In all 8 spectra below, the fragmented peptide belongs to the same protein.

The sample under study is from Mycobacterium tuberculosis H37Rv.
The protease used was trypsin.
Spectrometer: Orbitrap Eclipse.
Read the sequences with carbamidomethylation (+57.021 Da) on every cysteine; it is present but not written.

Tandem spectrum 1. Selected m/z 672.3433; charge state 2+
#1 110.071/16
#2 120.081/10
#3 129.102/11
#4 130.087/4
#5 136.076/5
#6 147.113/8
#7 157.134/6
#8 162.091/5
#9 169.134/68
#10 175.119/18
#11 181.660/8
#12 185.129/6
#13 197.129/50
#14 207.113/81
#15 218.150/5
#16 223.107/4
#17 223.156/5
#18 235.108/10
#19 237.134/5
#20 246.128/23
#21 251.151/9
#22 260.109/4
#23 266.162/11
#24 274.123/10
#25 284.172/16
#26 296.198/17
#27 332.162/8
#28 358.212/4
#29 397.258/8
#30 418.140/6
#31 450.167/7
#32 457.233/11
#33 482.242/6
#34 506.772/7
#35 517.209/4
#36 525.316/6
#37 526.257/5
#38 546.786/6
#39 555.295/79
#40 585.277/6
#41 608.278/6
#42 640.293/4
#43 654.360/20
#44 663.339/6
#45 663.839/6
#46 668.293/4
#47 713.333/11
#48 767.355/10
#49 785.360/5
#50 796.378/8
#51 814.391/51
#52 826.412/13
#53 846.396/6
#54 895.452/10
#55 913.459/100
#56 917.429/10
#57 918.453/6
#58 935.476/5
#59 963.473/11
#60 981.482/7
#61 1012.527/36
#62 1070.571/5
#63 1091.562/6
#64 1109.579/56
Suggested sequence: SFPVVCEQLHK
Match confidence: 99%
Peak labels:
mz,ion
913.459,y7
207.113,a2
555.295,y9²⁺
169.134,internal PV-CO
1109.579,y9
814.391,y6
197.129,internal PV
1012.527,y8
654.360,y5
296.198,internal PVV
284.172,y2
110.071,immonium H
713.333,internal PVVCEQ
129.102,y1-H2O
457.233,y7²⁺
266.162,y2-H2O
120.081,immonium F
235.108,b2
895.452,y7-H2O
251.151,internal LH
332.162,b3
397.258,y3
147.113,y1
796.378,y6-H2O
506.772,y8²⁺
546.786,y9-NH3²⁺
663.839,precursor-H2O²⁺ isotope
418.140,internal CEQ
663.339,precursor-H2O²⁺
1091.562,y9-H2O
525.316,y4
223.156,internal LH-CO
517.209,internal VCEQ
260.109,internal VC
130.087,y1-NH3

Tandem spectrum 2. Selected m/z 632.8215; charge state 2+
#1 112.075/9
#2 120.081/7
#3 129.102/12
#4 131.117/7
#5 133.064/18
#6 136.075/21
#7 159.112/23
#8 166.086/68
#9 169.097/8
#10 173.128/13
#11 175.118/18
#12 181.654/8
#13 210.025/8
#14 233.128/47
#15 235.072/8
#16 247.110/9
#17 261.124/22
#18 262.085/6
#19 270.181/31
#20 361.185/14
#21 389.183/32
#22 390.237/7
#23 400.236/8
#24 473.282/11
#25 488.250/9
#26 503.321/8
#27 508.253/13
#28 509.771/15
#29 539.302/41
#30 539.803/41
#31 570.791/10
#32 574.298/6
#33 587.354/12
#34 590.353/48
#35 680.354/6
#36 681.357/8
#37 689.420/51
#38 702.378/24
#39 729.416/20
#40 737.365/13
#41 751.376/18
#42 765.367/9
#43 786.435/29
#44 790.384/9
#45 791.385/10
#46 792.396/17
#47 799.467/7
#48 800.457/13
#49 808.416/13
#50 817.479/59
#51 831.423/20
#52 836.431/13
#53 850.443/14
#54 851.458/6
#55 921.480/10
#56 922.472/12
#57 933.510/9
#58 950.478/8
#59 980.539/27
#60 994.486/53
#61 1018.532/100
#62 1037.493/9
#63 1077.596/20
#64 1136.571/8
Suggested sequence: VM[Oxidation]PAVYDLANR
Match confidence: 99%
Peak labels:
mz,ion
1018.532,y9
136.075,immonium Y
751.376,y6
175.118,y1
509.771,y9²⁺
850.443,y7
473.282,y4
921.480,y8
247.110,b2

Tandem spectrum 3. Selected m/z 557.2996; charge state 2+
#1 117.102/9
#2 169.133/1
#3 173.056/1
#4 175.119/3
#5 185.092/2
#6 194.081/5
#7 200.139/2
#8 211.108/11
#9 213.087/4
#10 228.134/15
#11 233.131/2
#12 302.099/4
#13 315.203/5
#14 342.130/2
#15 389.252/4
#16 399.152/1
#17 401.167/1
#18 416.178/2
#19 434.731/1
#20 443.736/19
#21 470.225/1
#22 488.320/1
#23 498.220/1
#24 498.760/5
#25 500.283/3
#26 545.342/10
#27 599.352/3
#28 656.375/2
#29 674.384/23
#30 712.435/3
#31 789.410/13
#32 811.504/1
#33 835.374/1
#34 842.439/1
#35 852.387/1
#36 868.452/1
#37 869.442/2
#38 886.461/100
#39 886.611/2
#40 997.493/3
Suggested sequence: VQPDEGVTLR
Match confidence: 99%
Peak labels:
mz,ion
886.461,y8
674.384,y6
443.736,y8²⁺
228.134,b2
789.410,y7
211.108,b2-NH3
545.342,y5
498.760,y9-H2O²⁺
302.099,internal DEG
213.087,internal PD
389.252,y3
175.119,y1
997.493,y9-NH3
869.442,y8-NH3
342.130,internal PDE
185.092,internal PD-CO
200.139,a2
656.375,y6-H2O
401.167,internal DEGV
498.220,internal PDEGV
868.452,y8-H2O
488.320,y4
399.152,internal PDEG
434.731,y8-H2O²⁺

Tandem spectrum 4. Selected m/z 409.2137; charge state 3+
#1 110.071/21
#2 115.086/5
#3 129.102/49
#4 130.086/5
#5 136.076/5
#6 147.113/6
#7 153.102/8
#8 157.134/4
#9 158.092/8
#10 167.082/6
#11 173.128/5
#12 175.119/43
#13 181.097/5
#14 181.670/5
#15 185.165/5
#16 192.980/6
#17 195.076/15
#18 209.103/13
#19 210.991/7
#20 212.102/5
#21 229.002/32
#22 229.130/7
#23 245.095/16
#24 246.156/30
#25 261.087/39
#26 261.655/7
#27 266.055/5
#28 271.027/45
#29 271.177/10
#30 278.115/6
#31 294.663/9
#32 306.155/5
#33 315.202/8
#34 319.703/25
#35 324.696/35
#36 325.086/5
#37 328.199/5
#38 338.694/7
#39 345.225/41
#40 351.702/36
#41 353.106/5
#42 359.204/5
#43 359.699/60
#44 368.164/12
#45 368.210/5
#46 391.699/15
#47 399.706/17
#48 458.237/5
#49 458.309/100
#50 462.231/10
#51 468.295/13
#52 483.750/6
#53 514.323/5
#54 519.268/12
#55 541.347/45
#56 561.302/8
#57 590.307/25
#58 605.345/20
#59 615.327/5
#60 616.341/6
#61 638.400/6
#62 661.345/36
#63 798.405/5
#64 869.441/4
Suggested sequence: MKPAHAAASWR
Match confidence: 99%
Peak labels:
mz,ion
175.119,y1
661.345,y6
590.307,y5
110.071,immonium H
399.706,y7²⁺
519.268,y4
158.092,y1-NH3
483.750,y9²⁺
798.405,y7
869.441,y8

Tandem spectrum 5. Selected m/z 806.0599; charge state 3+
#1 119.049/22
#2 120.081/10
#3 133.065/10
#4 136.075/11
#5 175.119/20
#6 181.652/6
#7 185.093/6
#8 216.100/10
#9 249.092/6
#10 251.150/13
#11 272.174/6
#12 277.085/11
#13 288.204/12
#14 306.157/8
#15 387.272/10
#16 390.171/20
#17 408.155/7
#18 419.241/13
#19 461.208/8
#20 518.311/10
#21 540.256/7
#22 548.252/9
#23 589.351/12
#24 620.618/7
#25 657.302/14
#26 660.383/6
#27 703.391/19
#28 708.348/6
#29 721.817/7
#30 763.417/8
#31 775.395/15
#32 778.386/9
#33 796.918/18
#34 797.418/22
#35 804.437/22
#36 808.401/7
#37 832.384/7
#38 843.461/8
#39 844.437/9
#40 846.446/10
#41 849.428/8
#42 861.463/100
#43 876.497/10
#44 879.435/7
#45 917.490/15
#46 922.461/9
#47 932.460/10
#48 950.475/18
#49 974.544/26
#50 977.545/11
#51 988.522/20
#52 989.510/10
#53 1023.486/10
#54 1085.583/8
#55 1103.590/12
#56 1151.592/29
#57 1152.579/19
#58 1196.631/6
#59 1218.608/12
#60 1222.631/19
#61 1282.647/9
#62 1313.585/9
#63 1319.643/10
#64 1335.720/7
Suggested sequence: APHLPFDATM[Oxidation]TDELGTNAMVIR
Match confidence: 99%
Peak labels:
mz,ion
861.463,y8
974.544,y9
804.437,y7
175.119,y1
703.391,y6
950.475,b9
657.302,b12²⁺
251.150,y4-NH3²⁺
419.241,b4
589.351,y5
1103.590,y10
288.204,y2
1218.608,y11
387.272,y3
932.460,b9-H2O
216.100,internal TN
120.081,immonium F
518.311,y4
778.386,b7
1313.585,b12
844.437,y8-NH3
843.461,y8-H2O
306.157,b3
1085.583,y10-H2O
849.428,b8
721.817,b13²⁺
540.256,b10-H2O²⁺
249.092,internal TM[Oxidation]

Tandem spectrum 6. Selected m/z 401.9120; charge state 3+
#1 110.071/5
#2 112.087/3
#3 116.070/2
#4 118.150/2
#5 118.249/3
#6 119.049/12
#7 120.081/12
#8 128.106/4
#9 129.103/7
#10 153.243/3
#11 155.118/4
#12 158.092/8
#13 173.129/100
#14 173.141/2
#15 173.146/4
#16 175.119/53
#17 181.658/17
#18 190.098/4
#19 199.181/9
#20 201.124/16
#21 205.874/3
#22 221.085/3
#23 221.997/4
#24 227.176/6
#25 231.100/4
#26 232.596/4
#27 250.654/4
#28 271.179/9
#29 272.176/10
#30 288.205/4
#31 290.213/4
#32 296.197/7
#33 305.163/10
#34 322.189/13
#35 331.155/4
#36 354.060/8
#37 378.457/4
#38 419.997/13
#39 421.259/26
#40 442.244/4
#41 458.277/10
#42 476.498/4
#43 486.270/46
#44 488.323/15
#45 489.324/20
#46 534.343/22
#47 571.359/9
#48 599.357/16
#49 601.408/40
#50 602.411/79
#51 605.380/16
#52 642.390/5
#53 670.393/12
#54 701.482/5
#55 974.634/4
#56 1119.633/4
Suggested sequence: RVTEIALVFR
Match confidence: 99%
Peak labels:
mz,ion
175.119,y1
486.270,b4
421.259,y3
534.343,y4
605.380,y5
599.357,b5
322.189,y2
670.393,b6
120.081,b2-NH3²⁺
458.277,a4
305.163,y2-NH3
571.359,a5
158.092,y1-NH3
112.087,immonium R-NH3

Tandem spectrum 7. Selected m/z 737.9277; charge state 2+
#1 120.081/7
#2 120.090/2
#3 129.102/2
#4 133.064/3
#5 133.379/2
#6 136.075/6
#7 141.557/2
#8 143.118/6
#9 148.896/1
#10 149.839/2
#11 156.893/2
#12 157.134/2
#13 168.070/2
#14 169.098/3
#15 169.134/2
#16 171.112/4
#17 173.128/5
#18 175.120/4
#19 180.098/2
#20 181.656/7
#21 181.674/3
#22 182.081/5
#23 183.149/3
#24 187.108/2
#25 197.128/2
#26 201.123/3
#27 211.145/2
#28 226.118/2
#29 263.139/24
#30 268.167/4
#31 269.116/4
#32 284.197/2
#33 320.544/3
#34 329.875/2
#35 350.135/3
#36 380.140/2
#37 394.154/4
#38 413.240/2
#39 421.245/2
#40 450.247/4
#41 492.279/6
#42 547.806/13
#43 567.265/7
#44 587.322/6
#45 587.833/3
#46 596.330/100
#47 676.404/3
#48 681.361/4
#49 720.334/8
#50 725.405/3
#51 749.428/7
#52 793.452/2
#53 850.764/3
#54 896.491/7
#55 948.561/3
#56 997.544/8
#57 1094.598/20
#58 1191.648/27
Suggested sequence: GLLPPTFSLVGFAR
Match confidence: 99%
Peak labels:
mz,ion
596.330,y11²⁺
1191.648,y11
1094.598,y10
547.806,y10²⁺
997.544,y9
120.081,immonium F
749.428,y7
896.491,y8
143.118,a2
587.322,y11-H2O²⁺
173.128,internal SL-CO
171.112,b2
175.120,y1
450.247,y4
201.123,internal SL
183.149,internal LP-CO
284.197,b3
211.145,internal LP

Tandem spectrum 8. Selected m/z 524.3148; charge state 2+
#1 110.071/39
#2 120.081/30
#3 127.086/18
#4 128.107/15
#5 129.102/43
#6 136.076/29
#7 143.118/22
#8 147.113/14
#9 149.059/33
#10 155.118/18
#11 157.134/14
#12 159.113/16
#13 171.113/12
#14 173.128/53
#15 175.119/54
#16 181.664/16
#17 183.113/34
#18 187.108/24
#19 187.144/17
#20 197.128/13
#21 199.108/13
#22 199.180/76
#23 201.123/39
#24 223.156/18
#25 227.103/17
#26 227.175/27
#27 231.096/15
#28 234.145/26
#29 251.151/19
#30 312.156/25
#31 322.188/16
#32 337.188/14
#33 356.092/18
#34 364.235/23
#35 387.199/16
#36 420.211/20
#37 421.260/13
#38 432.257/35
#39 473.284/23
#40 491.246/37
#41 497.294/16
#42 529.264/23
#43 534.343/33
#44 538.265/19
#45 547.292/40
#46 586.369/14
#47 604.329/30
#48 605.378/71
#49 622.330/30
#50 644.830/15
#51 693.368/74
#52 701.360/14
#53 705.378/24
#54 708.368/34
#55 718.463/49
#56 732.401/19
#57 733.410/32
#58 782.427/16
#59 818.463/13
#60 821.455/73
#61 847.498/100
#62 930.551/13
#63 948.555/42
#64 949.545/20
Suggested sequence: VTEIALVFR
Match confidence: 99%
Peak labels:
mz,ion
847.498,y7
605.378,y5
175.119,y1
173.128,a2
718.463,y6
948.555,y8
201.123,b2
183.113,b2-H2O
534.343,y4
120.081,immonium F
312.156,b3-H2O
322.188,y2
930.551,y8-H2O
421.260,y3
Probable co-eluting peptide: LKPEILAVTLAGESK, charge 3, m/z 523.65; its peaks: y1 147.113, y2 234.145, y4 420.211, y5 491.246, y6 604.329, y7 705.378

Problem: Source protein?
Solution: Glucose-6-phosphate 1-dehydrogenase 2 (zwf2, P9WN73).

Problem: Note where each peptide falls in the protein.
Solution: MKPAHAAASWR (1-11), VMPAVYDLANR (45-55), GLLPPTFSLVGFAR (56-69), SFPVVCEQLHK (148-158), RVTEIALVFR (371-380), VTEIALVFR (372-380), APHLPFDATMTDELGTNAMVIR (382-403), VQPDEGVTLR (404-413).

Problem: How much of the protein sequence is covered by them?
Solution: They account for 89 of the protein's 514 residues (17%).